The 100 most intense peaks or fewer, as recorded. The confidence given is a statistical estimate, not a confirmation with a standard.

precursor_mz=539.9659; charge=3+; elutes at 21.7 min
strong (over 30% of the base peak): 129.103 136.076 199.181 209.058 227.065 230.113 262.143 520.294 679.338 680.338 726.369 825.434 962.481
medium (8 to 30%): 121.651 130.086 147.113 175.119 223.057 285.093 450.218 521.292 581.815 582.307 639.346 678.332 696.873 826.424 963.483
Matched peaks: y1 +R at 175.119; y5 at 582.307; y7 +SG at 726.369; y8 +V at 825.434; y9 +H at 962.481; y11^2+ +SL at 581.815; a2 at 199.181; y9 iso1 at 963.483
Assignment: LITQSLHVSGHGNVR
Confidence in the match: 90%
PTMs: none
Theoretical neutral mass: 1616.8747 Da
Mass error: +0.7 ppm
Matched intensity: 37%
Bond coverage: 6 of 14
Precursor neutral mass: 1616.876 Da

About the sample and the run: Species listed for the study: Streptococcus pneumoniae TIGR4 and Streptococcus pneumoniae D39. The sample: strain: TIGR4; genotype: wild type; material: cell lysate; extract: size-exclusion fractions 4-5, >10 kDa, SDS-PAGE band. The digestion used trypsin. The mass spectrometer used for acquisition was Q Exactive HF.